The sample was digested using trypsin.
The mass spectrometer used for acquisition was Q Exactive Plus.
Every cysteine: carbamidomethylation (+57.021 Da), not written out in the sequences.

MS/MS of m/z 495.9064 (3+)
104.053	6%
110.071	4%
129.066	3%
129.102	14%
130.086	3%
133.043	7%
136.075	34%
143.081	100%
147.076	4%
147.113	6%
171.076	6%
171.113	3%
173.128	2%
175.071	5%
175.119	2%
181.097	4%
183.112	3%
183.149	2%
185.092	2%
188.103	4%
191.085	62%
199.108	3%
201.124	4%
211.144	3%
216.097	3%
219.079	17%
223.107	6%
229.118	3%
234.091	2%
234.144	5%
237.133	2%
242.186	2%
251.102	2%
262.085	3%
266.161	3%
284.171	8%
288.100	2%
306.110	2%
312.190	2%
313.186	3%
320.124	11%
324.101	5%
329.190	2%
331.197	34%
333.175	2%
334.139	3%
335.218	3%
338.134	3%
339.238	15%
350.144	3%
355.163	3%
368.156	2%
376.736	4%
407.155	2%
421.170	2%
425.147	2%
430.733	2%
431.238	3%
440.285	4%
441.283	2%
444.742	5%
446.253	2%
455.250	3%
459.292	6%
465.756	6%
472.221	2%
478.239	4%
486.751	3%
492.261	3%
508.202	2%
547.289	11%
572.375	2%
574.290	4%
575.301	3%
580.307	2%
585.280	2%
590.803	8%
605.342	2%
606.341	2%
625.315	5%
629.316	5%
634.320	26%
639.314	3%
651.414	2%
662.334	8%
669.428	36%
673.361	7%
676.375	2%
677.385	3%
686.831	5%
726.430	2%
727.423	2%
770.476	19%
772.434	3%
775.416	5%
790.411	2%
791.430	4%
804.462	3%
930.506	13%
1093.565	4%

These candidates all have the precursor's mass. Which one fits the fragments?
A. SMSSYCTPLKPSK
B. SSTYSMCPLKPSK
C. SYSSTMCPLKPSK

Option A: SMSSYCTPLKPSK. A count of matched b and y ions gives 16 for A, 8 for B and 9 for C.

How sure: high, 99%
Peak assignments: [(147.113, "y1"), (234.144, "y2"), (331.197, "y3"), (459.292, "y4"), (572.375, "y5"), (669.428, "y6"), (335.218, "y6^2+"), (770.476, "y7"), (930.506, "y8"), (465.756, "y8^2+"), (1093.565, "y9"), (547.289, "y9^2+"), (590.803, "y10^2+"), (634.320, "y11^2+"), (219.079, "b2"), (306.110, "b3"), (129.102, "y1-18"), (130.086, "y1-17"), (313.186, "y3-18"), (441.283, "y4-18"), (651.414, "y6-18"), (376.736, "y7-18^2+"), (625.315, "y11-18^2+"), (288.100, "b3-18"), (191.085, "a2"), (147.076, "SS-28 internal"), (171.113, "TP-28 internal"), (175.071, "SS internal"), (181.097, "TP-18 internal"), (183.149, "PL-28 internal"), (185.092, "PS internal"), (199.108, "TP internal"), (211.144, "PL internal"), (223.107, "SY-28 internal"), (234.091, "CT-28 internal"), (242.186, "LK internal"), (251.102, "SY internal"), (262.085, "CT internal"), (312.190, "TPL internal"), (320.124, "SSY-18 internal"), (324.101, "YC internal"), (338.134, "SSY internal"), (339.238, "PLK internal"), (425.147, "YCT internal"), (440.285, "TPLK internal"), (472.221, "CTPL internal"), (104.053, "immonium M"), (133.043, "immonium C(cam)"), (136.075, "immonium Y")]